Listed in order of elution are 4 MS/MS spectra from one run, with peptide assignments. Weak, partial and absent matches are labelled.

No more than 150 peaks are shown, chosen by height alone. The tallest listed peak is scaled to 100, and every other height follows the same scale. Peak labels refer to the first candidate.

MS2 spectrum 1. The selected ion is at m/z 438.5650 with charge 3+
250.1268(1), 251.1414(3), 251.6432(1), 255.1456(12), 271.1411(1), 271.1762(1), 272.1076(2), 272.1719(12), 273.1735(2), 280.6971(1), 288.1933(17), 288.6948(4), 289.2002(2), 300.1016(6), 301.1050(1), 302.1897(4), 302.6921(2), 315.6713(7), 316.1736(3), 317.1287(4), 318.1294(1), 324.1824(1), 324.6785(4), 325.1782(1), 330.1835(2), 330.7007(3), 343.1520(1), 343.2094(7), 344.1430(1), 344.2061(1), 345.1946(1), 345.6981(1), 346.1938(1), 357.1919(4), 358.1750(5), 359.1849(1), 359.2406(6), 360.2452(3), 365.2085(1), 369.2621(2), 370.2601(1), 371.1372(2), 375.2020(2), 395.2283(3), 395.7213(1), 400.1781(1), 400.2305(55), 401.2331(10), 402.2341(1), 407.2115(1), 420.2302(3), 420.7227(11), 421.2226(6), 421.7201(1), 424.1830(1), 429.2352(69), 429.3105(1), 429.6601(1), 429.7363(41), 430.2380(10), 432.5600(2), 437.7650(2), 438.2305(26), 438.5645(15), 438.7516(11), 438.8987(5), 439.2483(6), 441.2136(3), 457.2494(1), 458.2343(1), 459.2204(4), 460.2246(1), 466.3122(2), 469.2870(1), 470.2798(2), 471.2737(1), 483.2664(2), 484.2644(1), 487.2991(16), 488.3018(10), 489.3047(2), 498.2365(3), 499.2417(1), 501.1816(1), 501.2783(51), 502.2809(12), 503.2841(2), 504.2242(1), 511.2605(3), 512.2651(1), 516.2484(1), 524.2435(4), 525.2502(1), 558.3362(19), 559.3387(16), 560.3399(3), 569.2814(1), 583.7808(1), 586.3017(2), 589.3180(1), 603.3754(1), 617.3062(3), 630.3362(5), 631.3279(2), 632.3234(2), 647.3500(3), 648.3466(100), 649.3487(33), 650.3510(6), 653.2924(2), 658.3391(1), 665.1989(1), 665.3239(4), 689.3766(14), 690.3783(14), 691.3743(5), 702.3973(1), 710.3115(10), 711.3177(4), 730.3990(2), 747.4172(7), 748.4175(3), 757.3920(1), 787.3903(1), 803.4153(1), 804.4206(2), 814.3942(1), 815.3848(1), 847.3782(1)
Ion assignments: 524.24 is y4; 653.29 is y5 +E; 710.31 is y6 +G; 847.38 is y7 +H; 424.18 is y7^2; 369.26 is b3 +VRL; 466.31 is b4 +P; 603.38 is b5 +H; 302.19 is b5^2; 330.70 is b6^2 +G; 395.23 is b7^2 +E; 432.56 is p-NH3^3; 438.23 is p^3; 302.69 is b5^2 13C; 438.56 is p^3 13C; 438.90 is p^3 13C2; 525.25 is y4 13C; 711.32 is y6 13C
Peptide candidates:
  VRLPHGEGYER picked at isotope +1	45%
Neutral mass: 1312.673 Da (M+1 peak)

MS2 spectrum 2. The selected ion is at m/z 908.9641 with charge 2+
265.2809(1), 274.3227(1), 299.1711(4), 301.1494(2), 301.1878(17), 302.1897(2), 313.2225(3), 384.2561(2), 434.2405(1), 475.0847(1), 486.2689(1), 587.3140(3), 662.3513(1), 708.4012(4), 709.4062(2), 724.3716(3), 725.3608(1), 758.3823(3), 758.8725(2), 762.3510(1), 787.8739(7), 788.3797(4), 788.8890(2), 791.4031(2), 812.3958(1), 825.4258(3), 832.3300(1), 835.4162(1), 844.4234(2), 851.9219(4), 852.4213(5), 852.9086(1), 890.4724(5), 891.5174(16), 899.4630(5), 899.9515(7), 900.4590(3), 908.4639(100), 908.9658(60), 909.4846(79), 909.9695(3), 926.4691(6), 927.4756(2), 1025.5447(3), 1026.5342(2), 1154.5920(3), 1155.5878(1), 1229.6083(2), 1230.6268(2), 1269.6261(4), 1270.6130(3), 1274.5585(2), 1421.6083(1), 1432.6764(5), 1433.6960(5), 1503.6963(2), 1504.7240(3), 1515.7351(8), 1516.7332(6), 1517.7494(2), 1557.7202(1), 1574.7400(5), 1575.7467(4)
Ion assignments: 301.19 is y3 +PGK; 486.27 is y5 +GQ; 587.31 is y6 +T; 724.37 is y7 +H; 825.43 is y8 +T; 926.47 is y9 +T; 1025.54 is y10 +V; 1154.59 is y11 +E; 1269.63 is y12 +D; 1432.68 is y13 +Y; 1503.70 is y14 +A; 1574.74 is y15 +A; 787.87 is y15^2; 851.92 is y16^2 +K; 313.22 is b3 +IKA; 384.26 is b4 +A; 662.35 is b6 +YD; 791.40 is b7 +E; 890.47 is b8 +V; 1229.61 is b11 +TTH; 1515.74 is b14 +TGQ; 758.38 is b14^2; 835.42 is b16^2 +PG; 1557.72 is y15-NH3; 899.46 is p-H2O^2; 899.95 is p-NH3^2; 908.46 is p^2; 434.24 is int(KAAY); 302.19 is y3 13C; 788.38 is y15^2 13C; 852.42 is y16^2 13C; 900.46 is p-NH3^2 13C; 908.97 is p^2 13C; 927.48 is y9 13C; 1155.59 is y11 13C; 1516.73 is b14 13C; 1517.75 is b14 13C2; 1575.75 is y15 13C
Peptide candidates:
  IKAAYDEVTTHTGQPGK picked at isotope +1	99%
Mods: none
Elemental formula: C79H126N22O27
Calculated mass: 1814.9163 Da
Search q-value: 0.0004
Neutral mass: 1815.914 Da (M+1 peak)

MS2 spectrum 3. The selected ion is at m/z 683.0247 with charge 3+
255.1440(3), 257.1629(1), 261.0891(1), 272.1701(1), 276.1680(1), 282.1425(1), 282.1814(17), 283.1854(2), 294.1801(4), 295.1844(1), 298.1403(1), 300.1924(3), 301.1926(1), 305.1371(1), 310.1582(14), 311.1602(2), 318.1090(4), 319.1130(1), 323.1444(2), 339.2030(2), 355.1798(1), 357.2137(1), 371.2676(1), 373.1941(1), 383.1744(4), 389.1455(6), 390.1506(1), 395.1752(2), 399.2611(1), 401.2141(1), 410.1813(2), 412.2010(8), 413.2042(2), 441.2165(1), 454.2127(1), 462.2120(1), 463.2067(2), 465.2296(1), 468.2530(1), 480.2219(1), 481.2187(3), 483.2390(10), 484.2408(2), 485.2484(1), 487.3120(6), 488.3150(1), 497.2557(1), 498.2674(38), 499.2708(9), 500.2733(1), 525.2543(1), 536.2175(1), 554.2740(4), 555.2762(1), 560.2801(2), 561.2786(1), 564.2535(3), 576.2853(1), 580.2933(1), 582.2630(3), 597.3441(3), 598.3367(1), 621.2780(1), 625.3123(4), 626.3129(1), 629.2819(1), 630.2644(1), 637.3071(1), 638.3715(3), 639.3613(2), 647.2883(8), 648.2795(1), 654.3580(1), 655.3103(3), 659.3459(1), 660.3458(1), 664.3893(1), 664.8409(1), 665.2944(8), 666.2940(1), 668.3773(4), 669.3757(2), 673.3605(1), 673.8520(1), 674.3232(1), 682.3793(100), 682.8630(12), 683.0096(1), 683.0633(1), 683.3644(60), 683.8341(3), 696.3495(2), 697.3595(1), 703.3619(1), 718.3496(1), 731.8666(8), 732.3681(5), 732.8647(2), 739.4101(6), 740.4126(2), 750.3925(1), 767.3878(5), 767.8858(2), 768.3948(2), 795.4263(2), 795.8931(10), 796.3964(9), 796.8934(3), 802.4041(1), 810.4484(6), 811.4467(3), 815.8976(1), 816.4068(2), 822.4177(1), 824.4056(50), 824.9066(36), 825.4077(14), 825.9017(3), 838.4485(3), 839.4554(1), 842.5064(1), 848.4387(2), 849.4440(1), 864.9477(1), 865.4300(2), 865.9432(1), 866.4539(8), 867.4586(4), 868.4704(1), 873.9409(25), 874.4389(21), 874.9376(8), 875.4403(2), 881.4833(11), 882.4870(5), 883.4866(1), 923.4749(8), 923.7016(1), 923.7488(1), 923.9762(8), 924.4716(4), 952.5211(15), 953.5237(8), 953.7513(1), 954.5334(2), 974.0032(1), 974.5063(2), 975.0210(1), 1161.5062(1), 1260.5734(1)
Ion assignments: 487.31 is y4; 703.36 is y13^2; 731.87 is y14^2 +G; 767.39 is y15^2 +A; 795.89 is y16^2 +G; 824.41 is y17^2 +G; 873.94 is y18^2 +V; 923.47 is y19^2 +V; 974.00 is y20^2 +T; 300.19 is b3 +VTV; 399.26 is b4 +V; 815.90 is y17-NH3^2; 864.95 is y18-H2O^2; 865.43 is y18-NH3^2; 282.18 is b3-H2O; 371.27 is a4; 357.21 is int(TVVG); 283.19 is b3-H2O 13C; 301.19 is b3 13C; 488.32 is y4 13C; 732.37 is y14^2 13C; 732.86 is y14^2 13C2; 767.89 is y15^2 13C; 796.40 is y16^2 13C; 796.89 is y16^2 13C2; 816.41 is y17-NH3^2 13C; 824.91 is y17^2 13C; 825.41 is y17^2 13C2; 874.44 is y18^2 13C; 874.94 is y18^2 13C2; 875.44 is y18^2 13C3; 923.98 is y19^2 13C; 924.47 is y19^2 13C2; 974.51 is y20^2 13C
Peptide candidates:
  VTVVGGAGSNSTAETIDGVRR picked at isotope +1	90%
Mods: none
Elemental formula: C83H144N28O32
Calculated mass: 2045.0501 Da
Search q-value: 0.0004
Neutral mass: 2046.052 Da (M+1 peak)

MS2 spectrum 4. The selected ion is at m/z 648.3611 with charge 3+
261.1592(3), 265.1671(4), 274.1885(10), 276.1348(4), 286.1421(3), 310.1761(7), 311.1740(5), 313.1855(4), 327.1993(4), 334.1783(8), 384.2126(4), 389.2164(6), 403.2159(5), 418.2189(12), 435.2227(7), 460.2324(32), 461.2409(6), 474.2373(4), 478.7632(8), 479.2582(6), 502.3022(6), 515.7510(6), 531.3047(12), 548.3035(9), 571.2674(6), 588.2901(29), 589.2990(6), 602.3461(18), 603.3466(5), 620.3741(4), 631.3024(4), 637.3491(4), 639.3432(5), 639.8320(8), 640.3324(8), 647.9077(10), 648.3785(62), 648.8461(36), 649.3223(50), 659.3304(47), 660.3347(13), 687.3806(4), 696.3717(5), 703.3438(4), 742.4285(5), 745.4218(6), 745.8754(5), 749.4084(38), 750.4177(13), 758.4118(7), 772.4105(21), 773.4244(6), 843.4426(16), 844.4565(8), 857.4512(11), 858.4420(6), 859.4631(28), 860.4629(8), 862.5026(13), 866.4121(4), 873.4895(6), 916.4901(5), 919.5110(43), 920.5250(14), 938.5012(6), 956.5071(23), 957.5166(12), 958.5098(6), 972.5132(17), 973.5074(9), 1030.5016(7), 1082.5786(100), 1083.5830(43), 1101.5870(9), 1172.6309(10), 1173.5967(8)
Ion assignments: 274.19 is y2 +VR; 389.22 is y3 +D; 502.30 is y4 +L; 687.38 is y6 +NA; 758.41 is y7 +A; 859.46 is y8 +T; 956.51 is y9 +P; 478.76 is y9^2; 745.42 is b8; 873.49 is b9 +Q; 938.50 is y9-H2O; 749.41 is y14-NH3^2; 860.46 is y8 13C; 957.52 is y9 13C
Peptide candidates:
  TGVGLGIFQLPTANALDVR picked at isotope +1	98%
Mods: none
Elemental formula: C87H144N24O26
Calculated mass: 1941.0684 Da
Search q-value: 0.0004
Neutral mass: 1942.061 Da (M+1 peak)

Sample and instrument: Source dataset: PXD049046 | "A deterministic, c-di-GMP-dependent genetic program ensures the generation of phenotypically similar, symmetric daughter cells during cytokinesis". The sample analysed here came from Myxococcus xanthus. Cells with biotin 100 µM and cephalexin 35 µg/ml for 4 h; RIPA lysis, streptavidin bead enrichment, on-bead trypsin digest, C18 desalting; nanoLC C18 40 min gradient, Orbitrap Exploris 480, data-dependent acquisition. Conditions of this sample: material: cells; treatment: biotin 100 µM and cephalexin 35 µg/ml; time: 4 h; medium: 1% CTT liquid medium; extract: streptavidin enrichment of biotinylated proteins, on-bead tryptic digest. Digestion of the proteins employed trypsin. These are HCD spectra acquired on Orbitrap Exploris 480.